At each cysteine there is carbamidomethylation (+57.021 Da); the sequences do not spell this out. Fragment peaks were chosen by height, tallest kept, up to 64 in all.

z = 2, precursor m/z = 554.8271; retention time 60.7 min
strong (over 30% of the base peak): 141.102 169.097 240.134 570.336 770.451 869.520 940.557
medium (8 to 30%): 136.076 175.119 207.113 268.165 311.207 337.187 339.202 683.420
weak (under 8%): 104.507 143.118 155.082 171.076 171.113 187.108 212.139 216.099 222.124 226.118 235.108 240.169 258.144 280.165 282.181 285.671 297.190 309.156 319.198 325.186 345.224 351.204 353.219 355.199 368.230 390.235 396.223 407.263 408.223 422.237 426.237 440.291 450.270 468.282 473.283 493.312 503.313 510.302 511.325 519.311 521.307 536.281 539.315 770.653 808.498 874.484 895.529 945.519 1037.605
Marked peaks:
mz,ion
141.102,a2
143.118,int. AV-CO
155.082,int. PG
169.097,b2
171.113,int. AV
175.119,y1
187.108,int. VS
212.139,a3
222.124,b3-H2O
226.118,int. PGA
240.134,b3
258.144,int. AVS
268.165,int. PAV
285.671,y6 2+
311.207,a4
325.186,int. PGAV
339.202,b4
345.224,y3
355.199,int. PAVS
396.223,int. PGAVA
408.223,b5-H2O
426.237,b5
468.282,int. PAVSL
473.283,y5
510.302,y11-H2O 2+
511.325,a6
519.311,y11 2+
521.307,b6-H2O
539.315,b6
570.336,y6
683.420,y7
770.451,y8
869.520,y9
940.557,y10
1037.605,y11
Match: APAVSLPGAVAR
P(correct): 99%
PTMs: none; Calculated mass: 1107.6400 Da; Error: -0.4 ppm; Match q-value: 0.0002; Protein: Antifreeze protein (D9Q98_007846, A0A9D4THN4); Location: 101-112; Measured neutral mass: 1107.640 Da; Residues whose order the peaks leave open: G8-A9, V10-A11

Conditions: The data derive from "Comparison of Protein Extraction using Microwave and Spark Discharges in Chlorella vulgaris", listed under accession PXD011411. The sample comes from Chlorella vulgaris. Sample details: material: whole cells; treatment: spark discharge; extract: pellet; time: directly processed. Digest: trypsin. The spectra come from Q Exactive, and fragmentation was by HCD.